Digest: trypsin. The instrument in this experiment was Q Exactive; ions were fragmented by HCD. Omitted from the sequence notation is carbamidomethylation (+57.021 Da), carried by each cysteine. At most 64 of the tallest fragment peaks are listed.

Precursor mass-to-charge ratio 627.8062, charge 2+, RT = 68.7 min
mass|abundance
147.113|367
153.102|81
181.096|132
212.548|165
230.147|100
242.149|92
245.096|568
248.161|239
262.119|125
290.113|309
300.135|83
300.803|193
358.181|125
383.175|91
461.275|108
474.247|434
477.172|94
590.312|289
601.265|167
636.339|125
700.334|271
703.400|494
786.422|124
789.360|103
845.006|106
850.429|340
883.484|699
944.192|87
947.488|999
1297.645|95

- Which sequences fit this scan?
  GSYPM[+15.9949]IENVTK, probability 0.99

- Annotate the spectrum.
  147.11 [y(1)+], 248.16 [y(2)+], 461.28 [y(4)+], 590.31 [y(5)+], 703.40 [y(6)+], 850.43 [y(7)+], 947.49 [y(8)+], 474.25 [y(8)++], 230.15 [y(2)-H2O+], 883.48 [y(8)-CH4SO+], 290.11 [b(3)-H2O+], 245.10 [internal PM[+15.9949]], 358.18 [internal PM[+15.9949]I], 601.27 [internal PM[+15.9949]IEN], 700.33 [internal PM[+15.9949]IENV]

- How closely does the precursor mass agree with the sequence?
  Calculated m/z: 627.8054; error: +1.3 ppm.

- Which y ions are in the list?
  y1, y2, y4, y5, y6, y7 and y8.